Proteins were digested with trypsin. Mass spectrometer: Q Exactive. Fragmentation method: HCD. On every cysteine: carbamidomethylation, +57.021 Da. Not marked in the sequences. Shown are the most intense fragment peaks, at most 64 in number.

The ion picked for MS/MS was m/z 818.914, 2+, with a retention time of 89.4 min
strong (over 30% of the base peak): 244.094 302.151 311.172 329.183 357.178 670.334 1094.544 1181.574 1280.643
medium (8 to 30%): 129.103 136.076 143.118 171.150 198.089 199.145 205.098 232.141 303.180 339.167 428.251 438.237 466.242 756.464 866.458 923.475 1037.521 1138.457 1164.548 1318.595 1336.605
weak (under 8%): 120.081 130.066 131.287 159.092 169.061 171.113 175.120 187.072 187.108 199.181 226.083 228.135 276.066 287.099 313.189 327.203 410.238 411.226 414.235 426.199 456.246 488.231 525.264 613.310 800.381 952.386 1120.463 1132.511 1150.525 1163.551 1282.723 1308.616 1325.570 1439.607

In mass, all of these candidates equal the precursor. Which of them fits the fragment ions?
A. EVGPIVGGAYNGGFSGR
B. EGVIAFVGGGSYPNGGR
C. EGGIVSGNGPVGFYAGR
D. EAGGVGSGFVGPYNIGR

C, peptide EGGIVSGNGPVGFYAGR. Matched b and y fragment ions: 3 for A, 3 for B, 16 for C and 3 for D.

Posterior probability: 99%
Ion assignments: 175.120 -> y(1), 232.141 -> y(2), 303.180 -> y(3), 466.242 -> y(4), 613.310 -> y(5), 670.334 -> y(6), 866.458 -> y(8), 923.475 -> y(9), 1037.521 -> y(10), 1094.544 -> y(11), 1181.574 -> y(12), 1280.643 -> y(13), 187.072 -> b(2), 244.094 -> b(3), 357.178 -> b(4), 456.246 -> b(5), 1164.548 -> y(12)-NH3, 169.061 -> b(2)-H2O, 226.083 -> b(3)-H2O, 339.167 -> b(4)-H2O, 438.237 -> b(5)-H2O, 525.264 -> b(6)-H2O, 329.183 -> a(4), 428.251 -> a(5), 143.118 -> internal-GI-CO, 171.113 -> internal-GI, 187.108 -> internal-VS, 205.098 -> internal-GF, 228.135 -> internal-GGI, 311.172 -> internal-GPVG, 327.203 -> internal-GGIV, 120.081 -> Imm-F, 136.076 -> Imm-Y